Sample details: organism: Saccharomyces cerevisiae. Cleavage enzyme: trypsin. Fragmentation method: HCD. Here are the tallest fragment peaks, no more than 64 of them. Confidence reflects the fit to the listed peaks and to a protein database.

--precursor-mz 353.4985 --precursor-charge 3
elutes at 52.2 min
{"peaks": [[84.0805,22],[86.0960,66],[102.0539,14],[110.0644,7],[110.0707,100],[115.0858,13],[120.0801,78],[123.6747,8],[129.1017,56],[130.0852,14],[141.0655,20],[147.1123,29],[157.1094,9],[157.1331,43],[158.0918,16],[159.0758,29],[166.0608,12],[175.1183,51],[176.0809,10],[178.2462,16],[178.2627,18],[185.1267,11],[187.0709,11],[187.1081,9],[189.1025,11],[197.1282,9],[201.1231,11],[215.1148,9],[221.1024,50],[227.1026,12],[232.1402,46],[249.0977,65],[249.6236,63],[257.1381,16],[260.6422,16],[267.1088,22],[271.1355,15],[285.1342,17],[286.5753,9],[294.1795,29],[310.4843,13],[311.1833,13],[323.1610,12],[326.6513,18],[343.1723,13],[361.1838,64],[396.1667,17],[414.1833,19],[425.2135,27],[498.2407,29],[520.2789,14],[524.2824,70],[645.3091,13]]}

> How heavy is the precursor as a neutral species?
1057.474 Da. Working: subtract the proton mass 1.00728 from the m/z, then multiply by 3.

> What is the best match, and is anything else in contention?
{"EHFFHEGR": "99%"}

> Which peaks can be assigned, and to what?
{"102.05": "a1+", "110.07": "H immonium", "120.08": "F immonium", "157.11": "y1-H2O+", "158.09": "y1-NH3+", "159.08": "int EG-CO", "175.12": "y1+", "187.07": "int EG", "215.11": "y2-NH3+", "232.14": "y2+", "249.10": "b2-H2O+", "249.62": "y4++", "257.14": "int HF-CO", "267.11": "b2+", "285.13": "int HF", "310.48": "y7+++", "323.16": "y5++", "343.17": "y3-H2O+", "361.18": "y3+", "396.17": "b3-H2O+", "414.18": "b3+", "498.24": "y4+", "645.31": "y5+"}